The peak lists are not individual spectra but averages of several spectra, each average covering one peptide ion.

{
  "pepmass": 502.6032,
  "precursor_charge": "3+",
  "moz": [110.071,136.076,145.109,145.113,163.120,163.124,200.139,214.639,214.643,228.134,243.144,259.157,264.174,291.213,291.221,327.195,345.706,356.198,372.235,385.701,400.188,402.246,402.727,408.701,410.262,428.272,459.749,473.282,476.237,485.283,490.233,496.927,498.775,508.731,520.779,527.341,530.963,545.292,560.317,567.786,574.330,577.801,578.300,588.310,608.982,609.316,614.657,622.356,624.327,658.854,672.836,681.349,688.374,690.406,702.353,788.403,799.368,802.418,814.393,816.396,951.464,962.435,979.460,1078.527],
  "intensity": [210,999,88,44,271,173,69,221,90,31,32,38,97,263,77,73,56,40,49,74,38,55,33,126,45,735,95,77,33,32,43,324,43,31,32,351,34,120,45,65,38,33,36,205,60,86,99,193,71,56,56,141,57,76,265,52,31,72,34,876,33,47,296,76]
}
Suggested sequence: (itraq4)-NLTDNNYVHK(itraq4)
Certainty: 99%
Molecular formula: C60[13C]6H104N18[15N]2O20
Calculated mass: 1504.7878 Da
Fragment assignments:
291.213,y_1
428.272,y_2
214.639,y_2^2
527.341,y_3
264.174,y_3^2
690.406,y_4
345.706,y_4^2
402.727,y_5^2
459.749,y_6^2
567.786,y_8^2
624.327,y_9^2
372.235,b_2
473.282,b_3
588.310,b_4
702.353,b_5
816.396,b_6
979.460,b_7
1078.527,b_8
410.262,y_2-H2O
799.368,b_6-NH3
962.435,b_7-NH3
560.317,a_4
788.403,a_6
951.464,a_7
496.927,parent-NH3^3
110.071,imm(H)
136.076,imm(Y)
145.109,intact tag

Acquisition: Sample origin: Plasmodium falciparum. Fragmentation by HCD.